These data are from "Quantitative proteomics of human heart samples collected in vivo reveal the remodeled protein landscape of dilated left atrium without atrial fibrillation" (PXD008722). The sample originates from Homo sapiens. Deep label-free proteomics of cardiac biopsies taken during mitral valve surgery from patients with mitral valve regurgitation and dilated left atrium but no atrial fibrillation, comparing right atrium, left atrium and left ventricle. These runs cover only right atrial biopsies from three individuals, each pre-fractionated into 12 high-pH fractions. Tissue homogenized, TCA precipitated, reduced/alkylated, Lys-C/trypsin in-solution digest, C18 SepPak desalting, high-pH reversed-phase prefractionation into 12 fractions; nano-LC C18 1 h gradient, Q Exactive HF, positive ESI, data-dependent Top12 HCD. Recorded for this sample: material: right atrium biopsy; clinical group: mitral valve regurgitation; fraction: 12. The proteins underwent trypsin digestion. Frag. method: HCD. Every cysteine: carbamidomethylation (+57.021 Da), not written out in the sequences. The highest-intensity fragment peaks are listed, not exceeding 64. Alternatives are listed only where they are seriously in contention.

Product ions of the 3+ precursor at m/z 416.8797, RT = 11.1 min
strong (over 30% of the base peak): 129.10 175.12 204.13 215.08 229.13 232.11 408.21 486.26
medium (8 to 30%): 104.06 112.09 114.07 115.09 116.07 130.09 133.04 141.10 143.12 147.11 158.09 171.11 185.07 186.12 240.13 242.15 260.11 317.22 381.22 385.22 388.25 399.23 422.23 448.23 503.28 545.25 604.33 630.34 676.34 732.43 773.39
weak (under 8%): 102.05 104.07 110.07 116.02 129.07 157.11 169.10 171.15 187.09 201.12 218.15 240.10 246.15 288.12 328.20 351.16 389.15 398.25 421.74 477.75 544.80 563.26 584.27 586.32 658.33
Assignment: CVEQKTDALGK
P(correct): 0.99
Also possible: none
Modifications: only the fixed ones; Chemical formula: C51H89N15O19S; Precursor mass error: -0.6 ppm; Intensity explained: 43%; Bonds covered: 10 of 10; Source protein: ATP synthase mitochondrial F1 complex assembly factor 1 (ATPAF1, Q5TC12); Position in protein: 121-131
Peak labels:
m/z 102.05: immonium E
m/z 129.10: y1-H2O
m/z 130.09: y1-NH3
m/z 133.04: a1
m/z 147.11: y1
m/z 186.12: y2-H2O
m/z 204.13: y2
m/z 232.11: a2
m/z 242.15: ALG internal
m/z 260.11: b2
m/z 288.12: TDA internal
m/z 317.22: y3
m/z 388.25: y4
m/z 389.15: b3
m/z 421.74: y8-H2O(2+)
m/z 422.23: y8-NH3(2+)
m/z 486.26: y5-NH3
m/z 503.28: y5
m/z 544.80: y10(2+)
m/z 586.32: y6-H2O
m/z 604.33: y6
m/z 732.43: y7